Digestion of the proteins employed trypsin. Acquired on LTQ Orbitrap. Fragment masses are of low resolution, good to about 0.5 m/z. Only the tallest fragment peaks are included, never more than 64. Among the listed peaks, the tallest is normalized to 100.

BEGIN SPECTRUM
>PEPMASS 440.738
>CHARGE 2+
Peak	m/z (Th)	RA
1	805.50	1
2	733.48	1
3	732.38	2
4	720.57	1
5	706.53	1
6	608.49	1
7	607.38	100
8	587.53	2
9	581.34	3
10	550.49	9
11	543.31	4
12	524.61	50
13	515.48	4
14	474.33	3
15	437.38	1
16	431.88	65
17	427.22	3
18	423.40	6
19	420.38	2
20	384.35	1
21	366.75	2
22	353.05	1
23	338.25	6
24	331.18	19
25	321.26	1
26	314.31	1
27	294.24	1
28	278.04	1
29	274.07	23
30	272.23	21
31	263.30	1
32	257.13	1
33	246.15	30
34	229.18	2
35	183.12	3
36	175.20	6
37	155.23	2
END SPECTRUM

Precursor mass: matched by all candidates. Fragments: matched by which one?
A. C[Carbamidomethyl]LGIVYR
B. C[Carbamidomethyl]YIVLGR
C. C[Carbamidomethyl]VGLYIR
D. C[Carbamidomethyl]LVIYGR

Select A (C[Carbamidomethyl]LGIVYR). The b and y ion matches total 10 for A, 4 for B, 3 for C and 5 for D.

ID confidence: 99%
Annotated peaks: 175.20: y1; 338.25: y2; 550.49: y4; 607.38: y5; 274.07: b2; 331.18: b3; 543.31: b5; 427.22: b4-NH3; 246.15: a2; 431.88: prec-H2O++; 608.49: y5 isotope